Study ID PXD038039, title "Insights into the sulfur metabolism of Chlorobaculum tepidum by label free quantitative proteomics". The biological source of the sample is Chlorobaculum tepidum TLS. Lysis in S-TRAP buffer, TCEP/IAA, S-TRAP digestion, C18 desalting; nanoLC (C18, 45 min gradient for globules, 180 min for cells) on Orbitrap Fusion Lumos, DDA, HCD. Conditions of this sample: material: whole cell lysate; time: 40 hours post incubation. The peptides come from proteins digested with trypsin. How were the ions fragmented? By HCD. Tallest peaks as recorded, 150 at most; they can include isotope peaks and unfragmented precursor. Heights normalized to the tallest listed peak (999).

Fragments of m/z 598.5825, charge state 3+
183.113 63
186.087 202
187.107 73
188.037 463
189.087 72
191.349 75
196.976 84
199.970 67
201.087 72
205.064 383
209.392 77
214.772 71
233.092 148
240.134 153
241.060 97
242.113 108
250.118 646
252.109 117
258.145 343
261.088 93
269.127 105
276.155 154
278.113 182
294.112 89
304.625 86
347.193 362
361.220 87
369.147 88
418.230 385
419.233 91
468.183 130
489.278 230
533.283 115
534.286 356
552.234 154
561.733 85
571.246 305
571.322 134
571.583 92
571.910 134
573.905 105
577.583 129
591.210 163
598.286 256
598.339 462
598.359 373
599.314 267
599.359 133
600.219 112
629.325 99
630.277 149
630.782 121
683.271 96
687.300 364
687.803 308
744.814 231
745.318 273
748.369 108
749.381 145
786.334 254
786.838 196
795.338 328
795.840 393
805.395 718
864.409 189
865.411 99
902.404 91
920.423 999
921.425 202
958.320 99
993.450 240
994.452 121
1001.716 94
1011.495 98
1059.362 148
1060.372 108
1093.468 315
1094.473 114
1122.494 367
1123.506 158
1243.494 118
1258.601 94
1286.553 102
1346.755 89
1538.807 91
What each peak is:
b2: 205.064
b3-64: 242.113
internal GGH: 252.109
y2-18: 258.145
y2: 276.155
a3: 278.113
y3: 347.193
y4: 418.230
y4 isotope: 419.233
y10^2: 630.277
y10^2 isotope: 630.782
y12^2: 687.300
y12^2 isotope: 687.803
y13^2: 744.814
y13^2 isotope: 745.318
y6: 749.381
y14-18^2: 786.334
y14-18^2 isotope: 786.838
y14^2: 795.338
y14^2 isotope: 795.840
y7: 864.409
y7 isotope: 865.411
y8: 993.450
y8 isotope: 994.452
y9: 1122.494
y9 isotope: 1123.506
Putative peptide: GM[Oxidation]TDGGHEEDW[Dioxidation]IAAEK
Confidence: 0.90
Modified residues: oxidation on M2 and dioxidation on W11 | Molecular formula: C73H108N20O31S | Bonds covered: 11 of 15 | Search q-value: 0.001 | Neutral mass: 1792.726 Da | Residues whose order the peaks leave open: G1-M2, W11-I12, E15-K16